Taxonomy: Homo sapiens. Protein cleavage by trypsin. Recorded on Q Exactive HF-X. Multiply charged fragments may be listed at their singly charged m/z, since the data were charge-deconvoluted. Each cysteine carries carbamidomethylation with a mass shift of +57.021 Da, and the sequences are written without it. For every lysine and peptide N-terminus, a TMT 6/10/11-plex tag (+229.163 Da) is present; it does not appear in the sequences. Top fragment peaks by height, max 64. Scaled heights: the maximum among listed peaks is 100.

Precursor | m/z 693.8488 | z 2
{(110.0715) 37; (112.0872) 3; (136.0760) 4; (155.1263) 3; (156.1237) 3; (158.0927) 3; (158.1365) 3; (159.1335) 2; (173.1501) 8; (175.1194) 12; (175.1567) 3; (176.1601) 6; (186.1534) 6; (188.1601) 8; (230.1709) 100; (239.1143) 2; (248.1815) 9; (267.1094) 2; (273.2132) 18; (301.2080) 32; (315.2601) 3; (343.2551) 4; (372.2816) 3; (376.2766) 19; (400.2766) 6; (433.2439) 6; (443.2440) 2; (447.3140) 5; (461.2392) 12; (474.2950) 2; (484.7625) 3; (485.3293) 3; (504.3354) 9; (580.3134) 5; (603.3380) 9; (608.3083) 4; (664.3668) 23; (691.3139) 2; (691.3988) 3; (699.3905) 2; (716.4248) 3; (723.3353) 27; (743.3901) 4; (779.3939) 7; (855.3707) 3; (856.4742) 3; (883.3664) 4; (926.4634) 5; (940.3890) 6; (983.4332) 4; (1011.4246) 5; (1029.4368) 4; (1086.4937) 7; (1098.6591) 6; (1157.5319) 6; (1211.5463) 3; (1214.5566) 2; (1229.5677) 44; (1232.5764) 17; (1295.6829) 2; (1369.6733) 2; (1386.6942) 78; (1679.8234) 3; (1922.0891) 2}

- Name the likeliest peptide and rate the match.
  ACFDCGAK
ID confidence: 0.99

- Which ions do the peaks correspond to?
  230.17  intact tag
273.21  a1
301.21  b1
376.28  y1
433.24  a2
447.31  y2
461.24  b2
504.34  y3
580.31  a3
608.31  b3
664.37  y4
723.34  b4
779.39  y5
855.37  a5
883.37  b5
926.46  y6
940.39  b6
983.43  a7
1011.42  b7
1086.49  y7
1386.69  p

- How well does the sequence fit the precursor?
  The calculated m/z is 693.8491, so the error is -0.5 ppm.

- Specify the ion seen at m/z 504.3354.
  Peak at m/z 504.3354, assigned y3: the last 3 residues (GAK), charge 1+.

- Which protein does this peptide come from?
  ADP-ribosylation factor GTPase-activating protein 2 (ARFGAP2, Q8N6H7), residues 25 to 32.